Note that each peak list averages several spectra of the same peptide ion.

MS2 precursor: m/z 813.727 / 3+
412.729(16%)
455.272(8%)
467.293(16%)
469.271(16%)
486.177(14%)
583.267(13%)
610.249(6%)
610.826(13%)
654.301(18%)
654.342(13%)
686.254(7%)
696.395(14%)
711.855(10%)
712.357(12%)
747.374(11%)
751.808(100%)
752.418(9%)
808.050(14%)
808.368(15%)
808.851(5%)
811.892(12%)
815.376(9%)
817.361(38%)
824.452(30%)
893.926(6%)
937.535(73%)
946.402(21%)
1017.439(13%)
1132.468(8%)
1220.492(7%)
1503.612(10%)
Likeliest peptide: GKAPITQQLPGESDAEYADFSSK, probability 0.99
PTMs: none; Share of listed intensity explained: 84%; Bond coverage: 11 of 22; Order not shown by the fragments: G1-I5, T6-Q7, P10-E12, D19-K23
Peak labels:
m/z 412.729: b8^2
m/z 467.293: b5
m/z 469.271: b9^2
m/z 486.177: internal-PGESD
m/z 583.267: y5
m/z 610.249: y11^2
m/z 610.826: b12^2
m/z 654.301: y6
m/z 654.342: b13^2
m/z 696.395: b7
m/z 711.855: b14^2
m/z 712.357: b14^2 13C
m/z 747.374: b15^2
m/z 751.808: y14^2
m/z 811.892: b16^2
m/z 817.361: y7
m/z 824.452: b8
m/z 937.535: b9
m/z 946.402: y8
m/z 1017.439: y9
m/z 1132.468: y10

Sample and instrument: Taxon: Zea mays. The fragmentation method was CID.